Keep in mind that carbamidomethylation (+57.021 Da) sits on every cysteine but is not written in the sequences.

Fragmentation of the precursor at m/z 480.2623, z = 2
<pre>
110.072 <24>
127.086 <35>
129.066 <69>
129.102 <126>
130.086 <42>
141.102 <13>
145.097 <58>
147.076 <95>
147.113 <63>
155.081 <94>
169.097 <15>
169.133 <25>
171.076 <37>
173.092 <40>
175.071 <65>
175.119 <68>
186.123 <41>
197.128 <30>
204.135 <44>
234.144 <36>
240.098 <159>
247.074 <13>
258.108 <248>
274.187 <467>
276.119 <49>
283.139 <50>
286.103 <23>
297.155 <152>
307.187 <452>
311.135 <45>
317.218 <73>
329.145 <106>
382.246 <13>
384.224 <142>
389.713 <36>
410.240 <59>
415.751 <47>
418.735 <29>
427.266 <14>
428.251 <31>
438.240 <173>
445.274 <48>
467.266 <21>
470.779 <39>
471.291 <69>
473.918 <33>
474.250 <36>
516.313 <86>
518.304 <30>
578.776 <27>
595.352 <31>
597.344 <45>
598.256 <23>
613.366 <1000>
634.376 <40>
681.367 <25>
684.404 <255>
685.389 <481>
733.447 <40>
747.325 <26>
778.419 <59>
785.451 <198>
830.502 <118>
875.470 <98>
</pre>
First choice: SSTAPAQLGK
Estimated confidence: 99%
Mods: none
Molecular formula: C40H70N12O15
Cleavages seen: 8 of 9
Protein match: Signal recognition particle receptor subunit beta (SRPRB, Q9Y5M8)
Location: 218-227
Taxon: Homo sapiens
Assignments:
129.10 → y1-H2O
130.09 → y1-NH3
141.10 → internal AP-CO
145.10 → internal TA-CO
147.08 → a2
147.11 → y1
155.08 → internal TA-H2O
169.10 → internal AP
173.09 → internal TA
175.07 → b2
186.12 → y2-H2O
204.14 → y2
258.11 → b3-H2O
276.12 → b3
297.16 → internal PAQ
307.19 → y6++
317.22 → y3
329.15 → b4-H2O
384.22 → y8-H2O++
410.24 → internal PAQL
427.27 → y4-H2O
428.25 → y4-NH3
445.27 → y4
516.31 → y5
613.37 → y6
684.40 → y7
785.45 → y8

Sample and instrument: Taxon: Homo sapiens. The spectra were recorded with HCD fragmentation.